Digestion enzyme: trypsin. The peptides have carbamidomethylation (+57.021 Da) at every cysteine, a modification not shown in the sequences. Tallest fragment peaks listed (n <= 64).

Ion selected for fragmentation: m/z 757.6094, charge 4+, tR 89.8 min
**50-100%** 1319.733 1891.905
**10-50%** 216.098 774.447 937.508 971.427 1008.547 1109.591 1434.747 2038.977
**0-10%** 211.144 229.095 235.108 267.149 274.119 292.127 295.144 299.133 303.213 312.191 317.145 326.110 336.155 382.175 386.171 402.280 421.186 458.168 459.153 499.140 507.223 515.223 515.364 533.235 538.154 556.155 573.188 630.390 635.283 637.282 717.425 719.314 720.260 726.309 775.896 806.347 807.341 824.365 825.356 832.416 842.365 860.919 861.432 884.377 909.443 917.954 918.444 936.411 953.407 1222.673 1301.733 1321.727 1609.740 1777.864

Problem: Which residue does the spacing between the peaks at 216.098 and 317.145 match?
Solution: That is a gap of 101.047, so it matches threonine (T) (residue mass 101.048).

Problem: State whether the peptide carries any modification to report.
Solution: No, none to report.

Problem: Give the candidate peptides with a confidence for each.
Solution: SQTSFFGSFFGGGGNDDPLTAYGSDLVKR (99%)

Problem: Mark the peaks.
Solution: 303.213 is y2, 402.280 is y3, 515.364 is y4, 630.390 is y5, 717.425 is y6, 774.447 is y7, 937.508 is y8, 1008.547 is y9, 1109.591 is y10, 1222.673 is y11, 1319.733 is y12, 1434.747 is y13, 832.416 is y15^2, 860.919 is y16^2, 1777.864 is y17, 917.954 is y18^2, 1891.905 is y19, 2038.977 is y20, 216.098 is b2, 317.145 is b3, 842.365 is b8, 1301.733 is y12-H2O, 909.443 is y18-NH3^2, 299.133 is b3-H2O, 386.171 is b4-H2O, 533.235 is b5-H2O, 824.365 is b8-H2O, 971.427 is b9-H2O, 211.144 is PL internal, 229.095 is GGN internal, 235.108 is SF internal, 267.149 is FF-CO internal, 274.119 is FGS-H2O internal, 292.127 is FGS internal, 295.144 is FF internal, 312.191 is PLT internal, 336.155 is TSF internal, 382.175 is SFF internal

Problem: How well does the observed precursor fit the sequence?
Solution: The theoretical m/z is 757.6084, which gives an error of +1.3 ppm.

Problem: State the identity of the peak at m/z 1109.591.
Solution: m/z 1109.591: y10, the last 10 residues (TAYGSDLVKR), charge 1+.